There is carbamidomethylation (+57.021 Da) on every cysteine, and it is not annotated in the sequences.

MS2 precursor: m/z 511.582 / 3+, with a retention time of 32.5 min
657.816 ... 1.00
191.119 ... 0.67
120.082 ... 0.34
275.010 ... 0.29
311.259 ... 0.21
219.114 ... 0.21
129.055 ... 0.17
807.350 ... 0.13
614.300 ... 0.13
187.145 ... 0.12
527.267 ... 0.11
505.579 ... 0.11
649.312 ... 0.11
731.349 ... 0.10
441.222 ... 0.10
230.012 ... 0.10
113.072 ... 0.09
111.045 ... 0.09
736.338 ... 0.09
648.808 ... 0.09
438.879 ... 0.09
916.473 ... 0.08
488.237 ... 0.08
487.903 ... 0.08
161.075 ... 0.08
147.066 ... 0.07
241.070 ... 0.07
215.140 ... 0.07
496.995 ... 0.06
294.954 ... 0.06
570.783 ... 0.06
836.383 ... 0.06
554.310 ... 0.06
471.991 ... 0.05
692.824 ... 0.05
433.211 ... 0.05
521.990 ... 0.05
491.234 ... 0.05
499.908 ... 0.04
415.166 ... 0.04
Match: AFSSSHSFQIHER
Assignment confidence: almost certain, 99%
Cleavages seen: 8 of 12
Source protein: Zinc finger protein 433 (ZNF433, Q8N7K0)
Protein positions: 290-302
Taxon: Homo sapiens
Fragment annotation:
  120.082 F immonium
  191.119 a(2)
  219.114 b(2)
  438.879 y(11)+++
  441.222 y(3)
  487.903 y(12)+++
  488.237 y(12)+++ isotope
  505.579 precursor-H2O+++
  527.267 y(8)++
  554.310 y(4)
  570.783 y(9)++
  614.300 y(10)++
  648.808 y(11)-H2O++
  649.312 y(11)-H2O++ isotope
  657.816 y(11)++
  731.349 y(12)++
  916.473 y(7)

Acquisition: The sample comes from Homo sapiens. The proteins had been digested by trypsin. Spectra were acquired by HCD fragmentation.